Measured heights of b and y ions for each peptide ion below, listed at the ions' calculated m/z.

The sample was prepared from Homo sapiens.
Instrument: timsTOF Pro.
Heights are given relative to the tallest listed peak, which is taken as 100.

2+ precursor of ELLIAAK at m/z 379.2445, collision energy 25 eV
```text
218.150 ... 30 [y2],
243.134 ... 32 [b2],
289.187 ... 100 [y3],
402.271 ... 76 [y4],
515.355 ... 81 [y5],
628.439 ... 17 [y6]
```

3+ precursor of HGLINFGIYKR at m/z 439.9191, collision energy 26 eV
```text
308.172 ... 86 [b3],
421.256 ... 66 [b4],
449.251 ... 70 [y7^2],
466.277 ... 67 [y3],
579.361 ... 100 [y4],
636.383 ... 61 [y5],
783.451 ... 80 [y6]
```

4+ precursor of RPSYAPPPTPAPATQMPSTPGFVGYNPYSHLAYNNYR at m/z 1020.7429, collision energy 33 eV
```text
385.203 ... 34 [b7^2],
504.257 ... 27 [b4],
532.780 ... 34 [b10^2],
568.298 ... 90 [b11^2],
575.294 ... 39 [b5],
616.825 ... 49 [b12^2],
652.343 ... 49 [b13^2],
672.346 ... 5 [b6],
699.333 ... 54 [y11^2],
702.867 ... 86 [b14^2],
729.331 ... 6 [y5],
766.896 ... 100 [b15^2],
769.399 ... 16 [b7],
832.417 ... 49 [b16^2],
924.459 ... 36 [b18^2],
967.500 ... 61 [b9],
974.983 ... 58 [b19^2],
989.466 ... 42 [y16^2],
1017.977 ... 35 [y17^2],
1023.509 ... 5 [b20^2],
1066.503 ... 65 [y18^2],
1135.589 ... 40 [b11],
1209.069 ... 41 [y21^2],
1274.589 ... 28 [y22^2],
1303.679 ... 21 [b13],
1389.142 ... 18 [y24^2],
1397.660 ... 14 [y11]
```

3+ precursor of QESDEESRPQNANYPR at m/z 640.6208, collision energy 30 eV
```text
345.140 ... 23 [b3],
480.238 ... 12 [y8^2],
549.278 ... 43 [y4],
558.289 ... 19 [y9^2],
601.805 ... 45 [y10^2],
666.326 ... 36 [y11^2],
730.847 ... 43 [y12^2],
734.358 ... 30 [y6],
788.361 ... 100 [y13^2],
831.877 ... 39 [y14^2],
873.372 ... 11 [b15^2],
896.398 ... 30 [y15^2],
959.469 ... 28 [y8]
```

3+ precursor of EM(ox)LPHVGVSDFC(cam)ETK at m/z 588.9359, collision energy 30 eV
```text
277.085 ... 46 [b2],
312.644 ... 87 [b5^2],
390.169 ... 100 [b3],
537.234 ... 65 [y4],
614.787 ... 25 [b11^2],
639.793 ... 62 [y11^2],
684.302 ... 54 [y5],
688.319 ... 78 [y12^2],
744.861 ... 62 [y13^2],
780.371 ... 69 [b7],
799.329 ... 45 [y6],
886.361 ... 74 [y7],
985.430 ... 62 [y8],
1042.451 ... 64 [y9],
1141.519 ... 61 [y10],
1375.631 ... 29 [y12]
```

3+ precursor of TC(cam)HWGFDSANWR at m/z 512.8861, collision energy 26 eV
```text
361.198 ... 94 [y2],
399.145 ... 64 [b3],
475.241 ... 81 [y3],
546.278 ... 84 [y4],
585.224 ... 79 [b4],
633.310 ... 97 [y5],
642.245 ... 100 [b5],
904.341 ... 81 [b7],
1138.506 ... 42 [y9]
```

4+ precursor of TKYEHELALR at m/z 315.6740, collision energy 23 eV
```text
288.203 ... 60 [y2],
330.161 ... 38 [b5^2],
359.240 ... 92 [y3],
369.716 ... 72 [y6^2],
434.238 ... 54 [y7^2],
522.256 ... 67 [b4],
601.367 ... 55 [y5],
659.315 ... 100 [b5],
788.357 ... 42 [b6]
```

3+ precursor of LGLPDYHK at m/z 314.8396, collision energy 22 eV
```text
284.172 ... 80 [y2],
381.250 ... 60 [b4],
447.235 ... 64 [y3],
562.262 ... 100 [y4],
659.315 ... 11 [y5],
659.340 ... 54 [b6]
```